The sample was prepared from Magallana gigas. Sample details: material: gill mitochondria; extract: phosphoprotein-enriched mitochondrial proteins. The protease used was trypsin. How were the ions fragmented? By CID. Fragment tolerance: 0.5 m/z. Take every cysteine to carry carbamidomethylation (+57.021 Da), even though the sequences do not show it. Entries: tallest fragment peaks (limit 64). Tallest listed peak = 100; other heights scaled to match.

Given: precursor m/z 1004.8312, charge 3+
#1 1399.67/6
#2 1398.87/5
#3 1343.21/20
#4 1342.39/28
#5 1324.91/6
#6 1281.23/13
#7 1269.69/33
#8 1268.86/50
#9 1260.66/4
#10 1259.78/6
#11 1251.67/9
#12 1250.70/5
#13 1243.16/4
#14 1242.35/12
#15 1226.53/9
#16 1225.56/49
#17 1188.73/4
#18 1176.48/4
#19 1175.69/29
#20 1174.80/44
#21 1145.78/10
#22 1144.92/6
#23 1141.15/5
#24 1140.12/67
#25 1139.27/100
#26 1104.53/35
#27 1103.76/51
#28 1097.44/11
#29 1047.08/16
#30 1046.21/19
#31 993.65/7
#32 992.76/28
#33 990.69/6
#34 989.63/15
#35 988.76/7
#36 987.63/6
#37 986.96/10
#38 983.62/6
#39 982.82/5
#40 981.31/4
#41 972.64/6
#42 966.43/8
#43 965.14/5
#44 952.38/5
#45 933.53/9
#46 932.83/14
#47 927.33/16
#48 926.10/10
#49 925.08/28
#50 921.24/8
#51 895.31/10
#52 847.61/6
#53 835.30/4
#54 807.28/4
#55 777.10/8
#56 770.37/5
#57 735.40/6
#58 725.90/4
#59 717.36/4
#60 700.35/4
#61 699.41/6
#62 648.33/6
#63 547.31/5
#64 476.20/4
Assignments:
648.33	y5+
725.90	y12++
925.08	y16++
1046.21	y18++ +NQ
1103.76	y19++ +D
1139.27	y20++ +A
1174.80	y21++ +A
1225.56	y22++ +T
1268.86	y23++ +S
1342.39	y24++ +F
895.31	y24+++
1398.87	y25++ +I
932.83	y25+++
476.20	b4+
735.40	b7+ +STA
921.24	b9+ +AD
717.36	b7-H2O+
1251.67	b23-H2O++
Proposed peptide: SQIFSTAADNQPTVTIQVFEGERPM[Oxidation]TK isolated at M+1 (confidence 90%)
PTMs: oxidation on M25; Formula: C130H207N35O45S; Calculated monoisotopic mass: 3010.4706 Da; Matched intensity: 47%; Cleavages seen: 11 of 26; Measured neutral mass: 3011.472 Da (M+1 peak)